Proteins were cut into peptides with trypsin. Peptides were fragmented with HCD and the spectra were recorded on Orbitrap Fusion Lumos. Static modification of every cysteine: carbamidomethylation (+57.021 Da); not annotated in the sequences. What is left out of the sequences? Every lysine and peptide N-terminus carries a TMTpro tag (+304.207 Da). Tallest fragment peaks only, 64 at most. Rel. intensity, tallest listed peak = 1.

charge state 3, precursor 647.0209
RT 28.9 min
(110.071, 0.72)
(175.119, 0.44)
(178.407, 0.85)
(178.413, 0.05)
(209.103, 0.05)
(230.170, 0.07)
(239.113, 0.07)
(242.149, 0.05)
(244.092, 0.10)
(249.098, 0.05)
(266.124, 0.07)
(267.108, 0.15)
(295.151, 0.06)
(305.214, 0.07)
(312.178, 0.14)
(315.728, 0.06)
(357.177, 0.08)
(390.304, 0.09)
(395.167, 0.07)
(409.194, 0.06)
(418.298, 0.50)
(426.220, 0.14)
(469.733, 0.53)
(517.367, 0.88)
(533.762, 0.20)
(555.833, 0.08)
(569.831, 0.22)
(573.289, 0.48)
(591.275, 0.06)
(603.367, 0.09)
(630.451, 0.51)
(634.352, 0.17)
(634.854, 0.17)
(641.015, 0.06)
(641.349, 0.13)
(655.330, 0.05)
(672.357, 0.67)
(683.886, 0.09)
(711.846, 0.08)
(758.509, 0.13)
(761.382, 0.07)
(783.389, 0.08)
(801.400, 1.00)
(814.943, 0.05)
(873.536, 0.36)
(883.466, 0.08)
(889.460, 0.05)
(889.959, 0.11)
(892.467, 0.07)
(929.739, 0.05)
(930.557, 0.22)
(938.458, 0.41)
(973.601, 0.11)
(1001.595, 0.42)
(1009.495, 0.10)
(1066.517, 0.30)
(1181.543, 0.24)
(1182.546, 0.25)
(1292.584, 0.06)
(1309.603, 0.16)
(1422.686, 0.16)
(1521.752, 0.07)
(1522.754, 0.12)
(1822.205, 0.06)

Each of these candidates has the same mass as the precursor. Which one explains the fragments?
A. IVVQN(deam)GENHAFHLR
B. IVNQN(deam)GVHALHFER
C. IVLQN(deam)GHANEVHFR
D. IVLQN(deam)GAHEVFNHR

D

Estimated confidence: firm
Fragment matches:
imm H: 110.071
y1: 175.119
internal AH: 209.103
internal HE-28: 239.113
internal LQ: 242.149
internal QN(deam): 244.092
internal HE-18: 249.098
internal GAH: 266.124
internal HE: 267.108
y2-17: 295.151
whole tag: 305.214
y2: 312.178
internal LQN(deam): 357.177
a1: 390.304
internal GAHE: 395.167
y3-17: 409.194
b1: 418.298
y3: 426.220
y7(2+): 469.733
b2: 517.367
y9(2+): 533.762
b8(2+): 569.831
y4: 573.289
y10(2+): 591.275
b3: 630.451
b9(2+): 634.352
b9(2+) 13C: 634.854
parent-18(3+): 641.015
parent-17(3+): 641.349
y5-17: 655.330
y5: 672.357
b10(2+): 683.886
y12(2+): 711.846
b4: 758.509
y13(2+): 761.382
y6-18: 783.389
y6: 801.400
b5: 873.536
b6: 930.557
y7: 938.458
a7: 973.601
b7: 1001.595
y8: 1009.495
y9: 1066.517
y10: 1181.543
y10 13C: 1182.546
y11-17: 1292.584
y11: 1309.603
y12: 1422.686
y13: 1521.752
y13 13C: 1522.754